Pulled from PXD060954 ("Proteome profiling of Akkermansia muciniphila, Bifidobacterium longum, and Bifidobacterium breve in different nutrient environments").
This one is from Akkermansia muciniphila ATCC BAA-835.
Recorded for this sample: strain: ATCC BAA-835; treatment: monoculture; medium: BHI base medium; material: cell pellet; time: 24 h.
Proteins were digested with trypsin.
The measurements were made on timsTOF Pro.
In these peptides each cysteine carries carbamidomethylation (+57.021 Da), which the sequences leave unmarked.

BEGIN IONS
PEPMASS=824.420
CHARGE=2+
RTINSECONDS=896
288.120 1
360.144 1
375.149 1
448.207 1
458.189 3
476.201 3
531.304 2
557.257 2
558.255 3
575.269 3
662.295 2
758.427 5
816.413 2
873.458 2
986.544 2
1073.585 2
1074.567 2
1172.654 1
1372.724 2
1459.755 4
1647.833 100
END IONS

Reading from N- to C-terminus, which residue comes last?
Lysine, symbol K.

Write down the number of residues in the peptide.
The peptide is 15 residues long.

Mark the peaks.
531.30 is y4; 758.43 is y6; 873.46 is y7; 986.54 is y8; 1073.59 is y9; 1172.65 is y10; 1372.72 is y12; 1459.76 is y13; 476.20 is b5; 575.27 is b6; 662.30 is b7; 458.19 is b5-H2O; 557.26 is b6-H2O; 1647.83 is prec; 288.12 is internal-SEA; 375.15 is internal-SSEA

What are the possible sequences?
  TSSEAVSIDLNRPMK (0.99)

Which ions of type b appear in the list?
b5, b6 and b7.

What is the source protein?
Fumarate hydratase class I (Amuc_2144, B2UPS4), residues 353 to 367.

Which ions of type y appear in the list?
y4, y6, y7, y8, y9, y10, y12 and y13.